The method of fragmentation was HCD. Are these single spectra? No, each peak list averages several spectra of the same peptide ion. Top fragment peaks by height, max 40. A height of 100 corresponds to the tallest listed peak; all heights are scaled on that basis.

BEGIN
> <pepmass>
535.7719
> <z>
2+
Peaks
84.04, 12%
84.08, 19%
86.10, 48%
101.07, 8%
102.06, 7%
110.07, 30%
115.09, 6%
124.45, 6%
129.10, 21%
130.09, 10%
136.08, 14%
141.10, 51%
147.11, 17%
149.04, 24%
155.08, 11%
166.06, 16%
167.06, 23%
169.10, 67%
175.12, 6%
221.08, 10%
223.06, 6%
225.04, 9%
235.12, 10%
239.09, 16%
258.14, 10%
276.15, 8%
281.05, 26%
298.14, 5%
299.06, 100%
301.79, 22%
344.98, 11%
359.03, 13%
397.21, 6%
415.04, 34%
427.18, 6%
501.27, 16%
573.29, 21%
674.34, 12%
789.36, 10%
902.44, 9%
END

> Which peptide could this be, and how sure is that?
1. PAIDTPAEEK, very high, 99%

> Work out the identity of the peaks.
84.04 = imm. E-H2O; 84.08 = imm. K-NH3; 86.10 = imm. L/I; 102.06 = imm. E; 129.10 = y1-H2O; 130.09 = y1-NH3; 141.10 = a2; 147.11 = y1; 169.10 = b2; 258.14 = y2-H2O; 276.15 = y2; 298.14 = int. PAE; 397.21 = b4; 427.18 = int. PAEE; 573.29 = y5; 674.34 = y6; 789.36 = y7; 902.44 = y8